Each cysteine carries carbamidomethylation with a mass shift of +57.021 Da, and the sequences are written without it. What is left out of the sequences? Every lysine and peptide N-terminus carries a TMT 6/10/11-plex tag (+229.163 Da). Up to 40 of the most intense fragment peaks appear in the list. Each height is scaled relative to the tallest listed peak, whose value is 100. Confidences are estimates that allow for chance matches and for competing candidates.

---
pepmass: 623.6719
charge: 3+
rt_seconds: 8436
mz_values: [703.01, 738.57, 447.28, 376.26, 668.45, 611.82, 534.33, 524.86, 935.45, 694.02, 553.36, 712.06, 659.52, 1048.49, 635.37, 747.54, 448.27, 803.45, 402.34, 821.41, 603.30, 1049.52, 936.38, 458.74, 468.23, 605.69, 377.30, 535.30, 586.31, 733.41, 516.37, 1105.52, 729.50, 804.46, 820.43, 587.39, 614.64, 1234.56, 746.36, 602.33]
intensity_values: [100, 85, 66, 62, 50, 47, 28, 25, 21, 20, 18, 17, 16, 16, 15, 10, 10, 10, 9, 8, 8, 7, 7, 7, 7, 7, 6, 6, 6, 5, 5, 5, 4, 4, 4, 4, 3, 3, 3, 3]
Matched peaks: 376.26 [y1], 377.30 [y1+i], 402.34 [y6-H2O^2], 447.28 [y2], 448.27 [y2+i], 458.74 [y7-H2O^2], 524.86 [b7^2], 534.33 [y3], 535.30 [y3+i], 553.36 [b8^2], 586.31 [b3], 635.37 [y4], 659.52 [b10-H2O^2], 668.45 [b10^2], 703.01 [b11-H2O^2], 712.06 [b11^2], 733.41 [b4], 738.57 [b12-H2O^2], 746.36 [y5-H2O], 747.54 [b12^2], 803.45 [y6-H2O or b5-NH3], 820.43 [b5], 821.41 [y6], 935.45 [b6], 936.38 [b6+i], 1048.49 [b7], 1105.52 [b8], 1234.56 [b9]
Top candidate: DLQFSDIGETSAK [0.99]
Modified residues: only the fixed ones | Elemental formula: C76[13C]8H135N17[15N]2O28 | Bonds covered: 10 of 12 | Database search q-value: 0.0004 | Measured neutral mass: 1867.994 Da

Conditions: The sample analysed here came from Mus musculus. Peptides were generated by digestion with trypsin. Tandem mass spectra were obtained on Orbitrap Fusion Lumos by means of CID fragmentation. Expect fragment mass errors of up to 0.5 m/z.